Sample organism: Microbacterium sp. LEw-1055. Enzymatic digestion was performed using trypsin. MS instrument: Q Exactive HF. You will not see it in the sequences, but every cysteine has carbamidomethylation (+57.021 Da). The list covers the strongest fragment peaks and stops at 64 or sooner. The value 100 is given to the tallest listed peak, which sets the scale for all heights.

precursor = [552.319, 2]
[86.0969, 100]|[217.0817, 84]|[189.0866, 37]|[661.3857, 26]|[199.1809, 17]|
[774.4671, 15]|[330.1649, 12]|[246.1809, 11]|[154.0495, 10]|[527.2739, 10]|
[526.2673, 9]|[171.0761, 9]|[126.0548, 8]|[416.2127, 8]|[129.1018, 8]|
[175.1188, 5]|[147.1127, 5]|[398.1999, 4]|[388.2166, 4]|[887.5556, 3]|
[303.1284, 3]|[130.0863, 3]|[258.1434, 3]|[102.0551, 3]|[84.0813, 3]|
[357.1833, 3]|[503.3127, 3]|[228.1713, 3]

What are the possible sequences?
SEIIGTSGIVK
Estimated confidence: 99%

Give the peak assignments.
imm(K-NH3) at 84.0813 | imm(L/I) at 86.0969 | imm(E) at 102.0551 | y1-H2O+ at 129.1018 | y1-NH3+ at 130.0863 | y1+ at 147.1127 | a2+ at 189.0866 | b2+ at 217.0817 | y2-H2O+ at 228.1713 | y2+ at 246.1809 | internal SGI at 258.1434 | internal GTSG at 303.1284 | b3+ at 330.1649 | y5+ at 503.3127 | y7+ at 661.3857 | y8+ at 774.4671 | y9+ at 887.5556

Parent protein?
Dihydrolipoyl dehydrogenase (NS220_14695, A0A147EU41, Microbacterium testaceum), residues 379 to 389 (not unique: other genes encoding it, 3).

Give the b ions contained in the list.
b2 and b3.